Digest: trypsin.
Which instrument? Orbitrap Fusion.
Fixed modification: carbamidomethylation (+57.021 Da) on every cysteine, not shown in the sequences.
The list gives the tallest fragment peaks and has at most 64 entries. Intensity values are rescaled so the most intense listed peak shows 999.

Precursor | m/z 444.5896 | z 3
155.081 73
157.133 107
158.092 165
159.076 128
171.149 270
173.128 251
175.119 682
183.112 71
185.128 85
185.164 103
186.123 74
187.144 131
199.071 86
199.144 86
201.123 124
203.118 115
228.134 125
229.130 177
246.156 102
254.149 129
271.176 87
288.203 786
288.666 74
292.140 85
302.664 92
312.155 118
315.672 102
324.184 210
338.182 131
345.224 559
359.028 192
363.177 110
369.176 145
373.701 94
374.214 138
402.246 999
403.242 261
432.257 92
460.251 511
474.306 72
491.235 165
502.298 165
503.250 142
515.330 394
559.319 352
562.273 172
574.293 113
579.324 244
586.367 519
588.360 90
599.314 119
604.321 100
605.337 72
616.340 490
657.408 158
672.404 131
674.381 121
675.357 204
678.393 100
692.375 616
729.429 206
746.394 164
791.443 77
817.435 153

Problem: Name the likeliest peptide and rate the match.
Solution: APGHAQLAALGVAR - 0.98

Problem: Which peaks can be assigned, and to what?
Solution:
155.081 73 ?
157.133 107 ?
158.092 165 y1-17
159.076 128 ?
171.149 270 ?
173.128 251 ?
175.119 682 y1
183.112 71 ?
185.128 85 ?
185.164 103 ?
186.123 74 ?
187.144 131 ?
199.071 86 ?
199.144 86 ?
201.123 124 ?
203.118 115 ?
228.134 125 internal GVA
229.130 177 y2-17
246.156 102 y2
254.149 129 ?
271.176 87 ?
288.203 786 ?
288.666 74 ?
292.140 85 internal PGH
302.664 92 ?
312.155 118 ?
315.672 102 ?
324.184 210 ?
338.182 131 b7^2
345.224 559 y3
359.028 192 ?
363.177 110 b4
369.176 145 ?
373.701 94 b8^2
374.214 138 ?
402.246 999 y4
403.242 261 ?
432.257 92 ?
460.251 511 ?
474.306 72 ?
491.235 165 internal PGHAQ
502.298 165 ?
503.250 142 ?
515.330 394 y5
559.319 352 ?
562.273 172 b6
574.293 113 ?
579.324 244 b13^2
586.367 519 y6
588.360 90 ?
599.314 119 ?
604.321 100 internal PGHAQL
605.337 72 ?
616.340 490 ?
657.408 158 y7
672.404 131 ?
674.381 121 ?
675.357 204 b7
678.393 100 ?
692.375 616 ?
729.429 206 ?
746.394 164 b8
791.443 77 ?
817.435 153 b9

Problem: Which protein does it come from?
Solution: Uncharacterized protein (SPO3312, Q5LNA0, Ruegeria pomeroyi), residues 217 to 230.

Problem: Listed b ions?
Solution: b4, b6, b7, b8, b9 and b13.

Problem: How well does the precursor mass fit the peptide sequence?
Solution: From the calculated m/z, 444.5896, an error of 0.0 ppm follows.